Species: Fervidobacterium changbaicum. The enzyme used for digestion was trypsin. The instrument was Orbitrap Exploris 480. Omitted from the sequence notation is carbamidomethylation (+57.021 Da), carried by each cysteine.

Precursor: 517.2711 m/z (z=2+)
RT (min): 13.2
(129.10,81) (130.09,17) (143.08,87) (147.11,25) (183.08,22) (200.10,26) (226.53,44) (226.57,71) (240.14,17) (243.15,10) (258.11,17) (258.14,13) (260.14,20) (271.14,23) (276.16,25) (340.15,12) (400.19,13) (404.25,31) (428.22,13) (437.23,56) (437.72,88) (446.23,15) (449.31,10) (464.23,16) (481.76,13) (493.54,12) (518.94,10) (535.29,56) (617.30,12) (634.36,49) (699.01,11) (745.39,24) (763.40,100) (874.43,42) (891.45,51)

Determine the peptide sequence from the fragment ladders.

At charge 2+, a precursor m/z of 517.2711 gives a neutral mass of 1032.528 Da.

y series, read from the C-terminus, beginning at water plus a proton (19.018):
y1 147.11: +128.09 = K
y2 276.16: +129.05 = E
y3 404.25: +128.09 = K
y4 535.29: +131.04 = M
y5 634.36: +99.07 = V
y6 763.40: +129.04 = E
y7 891.45: +128.05 = Q
Going from the last y ion to the whole peptide (MH+): 142.08 = a mass that would fit A + A

b ladder, starting at 1.007 for a proton, read from the N-terminus:
b2 143.08: +142.07 = a mass that would fit A + A
b3 271.14: +128.06 = Q
b4 400.19: +129.05 = E

Combined: (142.07 Da)QEVMKEK. These steps give only the mass of each gap.

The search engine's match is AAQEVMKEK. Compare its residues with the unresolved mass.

142.07: AA, 142.074 by calculation
Whole peptide: calculated 1032.527 Da, measured 1032.528.

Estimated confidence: confident, 99%
Marked peaks: y6 at 763.40 | y7-NH3^2+ at 437.72 | b2 at 143.08 | y1-H2O at 129.10 | y4 at 535.29 | y7-H2O^2+ at 437.23 | y7 at 891.45 | y5 at 634.36 | y7-NH3 at 874.43 | y3 at 404.25 | internal-AQ at 200.10 | y1 at 147.11 | y2 at 276.16 | y6-H2O at 745.39 | b3 at 271.14 | internal-MK at 260.14 | internal-QE at 258.11 | y1-NH3 at 130.09 | y7^2+ at 446.23 | y2-H2O at 258.14 | y8^2+ at 481.76 | b4 at 400.19 | a3 at 243.15